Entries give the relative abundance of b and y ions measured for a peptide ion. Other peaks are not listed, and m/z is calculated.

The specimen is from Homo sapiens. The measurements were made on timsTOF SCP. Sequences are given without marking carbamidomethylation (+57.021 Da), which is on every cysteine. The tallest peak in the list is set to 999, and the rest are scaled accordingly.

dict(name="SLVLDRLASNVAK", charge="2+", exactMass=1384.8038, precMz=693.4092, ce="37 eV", mz_array=[201.1234, 218.1499, 300.1918, 317.2183, 431.2613, 518.2933, 589.3304, 684.4039, 702.4145, 797.4880, 858.5156, 868.5251, 955.5571, 973.5425, 1069.6000, 1086.6266, 1168.6685], intensity_array=[790, 999, 190, 771, 676, 409, 447, 190, 238, 86, 276, 428, 542, 742, 504, 485, 466], ion=["b2+", "y2+", "b3+", "y3+", "y4+", "y5+", "y6+", "b6+", "y7+", "b7+", "y8+", "b8+", "b9+", "y9+", "b10+", "y10+", "b11+"])

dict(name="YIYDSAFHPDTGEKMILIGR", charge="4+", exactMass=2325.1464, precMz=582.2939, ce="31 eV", mz_array=[277.1547, 345.2245, 415.7677, 458.3085, 508.7997, 559.3235, 571.3926, 665.3634, 684.2988, 702.4331, 733.8928, 830.5281, 842.9456, 878.3878, 886.4616, 943.9751, 1094.4941, 1117.6398, 1329.7195], intensity_array=[468, 213, 510, 457, 648, 563, 723, 967, 999, 478, 457, 531, 404, 266, 797, 393, 106, 903, 244], ion=["b2+", "y3+", "y7++", "y4+", "y9++", "y10++", "y5+", "y12++", "b12++", "y6+", "y13++", "y7+", "y15++", "b15++", "y16++", "y17++", "b9+", "y10+", "y12+"])

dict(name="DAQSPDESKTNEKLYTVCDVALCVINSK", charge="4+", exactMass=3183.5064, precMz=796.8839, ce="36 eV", mz_array=[234.1448, 315.1299, 348.1877, 360.6891, 402.1619, 417.2311, 461.2718, 530.2331, 560.3402, 639.8127, 715.8234, 720.3709, 743.2842, 830.3163, 833.4550, 904.4209, 904.4921, 1003.5605, 1033.9705, 1059.4589, 1091.4839, 1118.5874, 1278.6180], intensity_array=[303, 436, 109, 248, 551, 515, 333, 260, 781, 400, 363, 999, 127, 182, 563, 272, 285, 67, 520, 218, 321, 139, 170], ion=["y2+", "b3+", "y3+", "y6++", "b4+", "y7++", "y4+", "b10++", "y5+", "y11++", "b13++", "y6+", "b7+", "b8+", "y7+", "b16++", "y8+", "y9+", "b18++", "b10+", "b19++", "y10+", "y11+"])

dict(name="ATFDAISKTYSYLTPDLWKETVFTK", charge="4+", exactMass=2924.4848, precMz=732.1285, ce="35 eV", mz_array=[248.1605, 395.2289, 435.1874, 494.2973, 506.2245, 576.3266, 593.2930, 595.3450, 619.3086, 682.3665, 724.3876, 732.8903, 789.4323, 834.4356, 852.4825, 870.9640, 914.4800, 935.4833, 1185.5786, 1363.7256], intensity_array=[539, 428, 880, 698, 444, 500, 444, 151, 278, 325, 507, 999, 373, 190, 301, 365, 71, 262, 182, 278], ion=["y2+", "y3+", "b4+", "y4+", "b5+", "y9++", "b11++", "y5+", "b6+", "y11++", "y6+", "y12++", "y13++", "b8+", "y7+", "y14++", "y15++", "b9+", "b11+", "y11+"])

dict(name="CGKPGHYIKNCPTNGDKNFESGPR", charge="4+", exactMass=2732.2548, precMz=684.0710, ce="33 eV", mz_array=[319.1474, 416.2252, 521.2686, 545.2678, 610.7864, 637.2875, 709.8366, 806.3792, 910.9208], intensity_array=[705, 952, 917, 681, 999, 482, 588, 470, 540], ion=["b6++", "y4+", "b9++", "y5+", "y11++", "b6+", "y13++", "y7+", "y16++"])

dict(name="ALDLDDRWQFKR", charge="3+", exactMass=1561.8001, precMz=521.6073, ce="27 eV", mz_array=[450.2823, 460.7643, 518.2778, 528.2664, 575.7913, 578.3409, 632.3333, 689.8467, 694.8515, 746.3888, 764.4202], intensity_array=[511, 606, 654, 250, 606, 595, 678, 999, 880, 285, 523], ion=["y3+", "y6++", "y7++", "b5+", "y8++", "y4+", "y9++", "y10++", "b11++", "y11++", "y5+"])

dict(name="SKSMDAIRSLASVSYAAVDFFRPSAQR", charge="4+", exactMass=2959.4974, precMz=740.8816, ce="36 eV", mz_array=[216.1343, 374.2146, 504.7723, 545.2897, 549.2337, 558.2994, 562.2858, 624.3243, 682.8571, 717.3745, 764.3888, 807.9048, 857.4390, 1123.5643], intensity_array=[495, 504, 999, 805, 310, 504, 844, 601, 766, 659, 611, 524, 553, 378], ion=["b2+", "y3+", "y8++", "b10++", "b5+", "y5+", "y9++", "b12++", "y12++", "b14++", "y13++", "y14++", "y15++", "y9+"])

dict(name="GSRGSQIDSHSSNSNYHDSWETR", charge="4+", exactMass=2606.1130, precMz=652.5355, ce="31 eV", mz_array=[276.1666, 287.1406, 301.1619, 401.1961, 405.2092, 465.7068, 513.2416, 547.2385, 556.7576, 573.2739, 591.2885, 600.2736, 604.2599, 647.7760, 657.2951, 678.3206, 686.3580, 700.8111, 704.7974, 748.3135, 757.8326, 791.8295, 793.3475, 801.3849, 839.3642, 888.4170, 930.4064, 961.3884, 1093.4697], intensity_array=[824, 649, 328, 737, 394, 999, 525, 474, 751, 306, 430, 489, 460, 314, 277, 569, 649, 416, 372, 503, 707, 795, 729, 635, 408, 525, 591, 423, 146], ion=["y2+", "b6++", "b3+", "b8++", "y3+", "y7++", "b10++", "y8++", "b11++", "b6+", "y4+", "b12++", "y9++", "y10++", "b13++", "y5+", "b7+", "b14++", "y11++", "y12++", "b15++", "y13++", "y6+", "b8+", "b16++", "b9+", "y7+", "y16++", "y8+"])

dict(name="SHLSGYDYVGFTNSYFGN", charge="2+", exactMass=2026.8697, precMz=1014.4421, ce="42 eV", mz_array=[225.0982, 337.1506, 338.1823, 425.2143, 482.2358, 500.2140, 587.2460, 645.2991, 701.2889, 760.3260, 802.3366, 923.3893, 949.4050, 1006.4265, 1022.4578, 1079.4792, 1105.4949, 1226.5476], intensity_array=[180, 999, 570, 304, 585, 343, 702, 273, 273, 866, 414, 78, 180, 328, 414, 453, 281, 172], ion=["b2+", "y3+", "b3+", "b4+", "b5+", "y4+", "y5+", "b6+", "y6+", "b7+", "y7+", "b8+", "y8+", "y9+", "b9+", "b10+", "y10+", "b11+"])

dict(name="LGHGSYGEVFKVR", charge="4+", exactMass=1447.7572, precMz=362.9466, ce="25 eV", mz_array=[275.1790, 402.2823, 549.3508, 648.4191, 834.4832], intensity_array=[999, 639, 719, 831, 735], ion=["y4++", "y3+", "y4+", "y5+", "y7+"])

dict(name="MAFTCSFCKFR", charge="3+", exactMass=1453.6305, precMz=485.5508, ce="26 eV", mz_array=[322.1874, 422.7104, 451.2010, 502.7257, 553.2495, 610.3130, 626.7837, 662.3022, 757.3814, 844.4134, 1004.4441], intensity_array=[504, 646, 999, 928, 545, 111, 202, 575, 717, 474, 596], ion=["y2+", "y6++", "b4+", "y7++", "y8++", "y4+", "y9++", "y10++", "y5+", "y6+", "y7+"])

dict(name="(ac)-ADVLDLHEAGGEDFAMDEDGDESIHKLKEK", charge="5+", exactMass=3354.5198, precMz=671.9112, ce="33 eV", mz_array=[229.0819, 276.1554, 328.1503, 404.2504, 441.2344, 448.2898, 468.2271, 491.8058, 517.3344, 556.2613, 556.3271, 613.8406, 625.2884, 642.3513, 645.4294, 669.3454, 699.8648, 764.3861, 782.4883, 806.4043, 821.8996, 887.4198, 895.5724, 922.9384, 935.4469, 982.6044, 996.4726, 1006.4840, 1053.9861, 1063.5055, 1111.6470, 1118.5073, 1120.5270, 1147.0181, 1211.0474, 1226.6740, 1283.6954, 1364.5964], intensity_array=[235, 289, 416, 574, 156, 50, 97, 129, 531, 197, 25, 131, 172, 124, 479, 102, 735, 407, 305, 190, 999, 699, 122, 341, 68, 267, 59, 68, 156, 61, 50, 84, 151, 88, 47, 70, 95, 77], ion=["b2+", "y2+", "b3+", "y3+", "b4+", "y7++", "b8++", "y8++", "y4+", "b5+", "y9++", "y10++", "b12++", "y11++", "y5+", "b6+", "y12++", "y13++", "y6+", "b7+", "y14++", "y15++", "y7+", "y16++", "b8+", "y8+", "y17++", "b9+", "y18++", "b10+", "y9+", "y19++", "b11+", "y20++", "y22++", "y10+", "y11+", "b13+"])

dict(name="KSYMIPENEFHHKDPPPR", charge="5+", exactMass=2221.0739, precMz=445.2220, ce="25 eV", mz_array=[272.1717, 369.2245, 379.1976, 423.7327, 466.2773, 492.2621, 510.2381, 581.3042, 623.3221, 720.3749, 751.8604], intensity_array=[393, 502, 410, 352, 653, 225, 999, 231, 375, 271, 266], ion=["y2+", "y3+", "b3+", "y7++", "y4+", "y8++", "b4+", "y5+", "b5+", "b6+", "y12++"])

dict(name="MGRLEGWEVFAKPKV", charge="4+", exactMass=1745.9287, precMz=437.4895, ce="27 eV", mz_array=[246.1812, 343.2340, 459.2764, 471.3289, 480.2238, 542.3661, 552.3160, 587.2970, 644.3185, 689.4344, 788.5029, 959.4404], intensity_array=[969, 820, 522, 313, 924, 507, 895, 999, 537, 283, 760, 716], ion=["y2+", "y3+", "y8++", "y4+", "b8++", "y5+", "y9++", "b5+", "b6+", "y6+", "y7+", "b8+"])